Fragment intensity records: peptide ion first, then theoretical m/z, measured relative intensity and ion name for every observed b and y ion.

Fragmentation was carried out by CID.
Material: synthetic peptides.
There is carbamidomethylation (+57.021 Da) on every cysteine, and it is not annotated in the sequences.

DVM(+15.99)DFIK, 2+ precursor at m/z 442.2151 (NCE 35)
{768.396, 2} [y6],
{737.317, 157} [b6],
{669.328, 999} [y5],
{624.233, 58} [b5],
{522.292, 147} [y4],
{477.165, 25} [b4],
{407.265, 30} [y3],
{384.702, 114} [y6^2],
{362.138, 46} [b3],
{335.167, 41} [y5^2],
{260.197, 35} [y2],
{215.103, 212} [b2],
{147.113, 79} [y1]

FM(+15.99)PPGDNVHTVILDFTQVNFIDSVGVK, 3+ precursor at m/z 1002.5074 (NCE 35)
{1995.080, 6} [y18],
{1894.032, 4} [y17],
{1800.863, 24} [b16],
{1794.964, 26} [y16],
{1699.815, 7} [b15],
{1681.880, 46} [y15],
{1568.796, 101} [y14],
{1552.746, 45} [b14],
{1453.769, 108} [y13],
{1437.719, 66} [b13],
{1324.635, 66} [b12],
{1307.679, 302} [y24^2],
{1306.700, 218} [y12],
{1259.153, 186} [y23^2],
{1259.110, 186} [b22^2],
{1230.642, 34} [y22^2],
{1211.551, 73} [b11],
{1205.652, 372} [y11],
{1173.129, 45} [y21^2],
{1145.054, 127} [b20^2],
{1112.483, 54} [b10],
{1077.594, 514} [y10],
{1011.435, 21} [b9],
{978.525, 999} [y9],
{964.964, 218} [b17^2],
{947.520, 97} [y17^2],
{900.935, 109} [b16^2],
{897.985, 92} [y16^2],
{874.376, 56} [b8],
{864.483, 236} [y8],
{850.411, 237} [b15^2],
{841.443, 80} [y15^2],
{784.901, 158} [y14^2],
{776.877, 113} [b14^2],
{775.308, 45} [b7],
{727.388, 31} [y13^2],
{717.414, 231} [y7],
{662.821, 71} [b12^2],
{661.265, 25} [b6],
{606.279, 57} [b11^2],
{604.330, 211} [y6],
{603.330, 36} [y11^2],
{556.745, 86} [b10^2],
{546.238, 24} [b5],
{539.301, 11} [y10^2],
{506.221, 36} [b9^2],
{489.303, 120} [y5],
{489.217, 120} [b4],
{402.271, 21} [y4],
{392.164, 17} [b3],
{359.211, 14} [y7^2],
{303.203, 86} [y3],
{302.669, 3} [y6^2],
{295.111, 66} [b2]

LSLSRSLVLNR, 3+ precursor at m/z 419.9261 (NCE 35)
{969.609, 1} [b9],
{857.532, 5} [y7],
{856.525, 9} [b8],
{757.457, 26} [b7],
{701.430, 2} [y6],
{644.373, 9} [b6],
{614.398, 4} [y5],
{572.844, 498} [y10^2],
{557.341, 15} [b5],
{542.330, 5} [b10^2],
{529.327, 999} [y9^2],
{501.314, 112} [y4],
{485.308, 17} [b9^2],
{472.785, 140} [y8^2],
{429.269, 35} [y7^2],
{428.766, 35} [b8^2],
{402.246, 157} [y3],
{401.239, 15} [b4],
{379.232, 53} [b7^2],
{351.219, 1} [y6^2],
{322.690, 3} [b6^2],
{314.207, 10} [b3],
{307.703, 3} [y5^2],
{289.162, 37} [y2],
{279.174, 8} [b5^2],
{251.161, 24} [y4^2],
{201.123, 116} [b2],
{175.119, 9} [y1],
{145.085, 1} [y2^2]

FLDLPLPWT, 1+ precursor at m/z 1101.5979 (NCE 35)
{982.540, 999} [b8],
{954.529, 81} [y8],
{841.445, 54} [y7],
{796.460, 38} [b7],
{726.419, 125} [y6],
{699.408, 969} [b6],
{613.334, 853} [y5],
{586.324, 290} [b5],
{516.282, 20} [y4],
{489.271, 118} [b4],
{403.198, 381} [y3],
{376.187, 97} [b3],
{306.145, 3} [y2]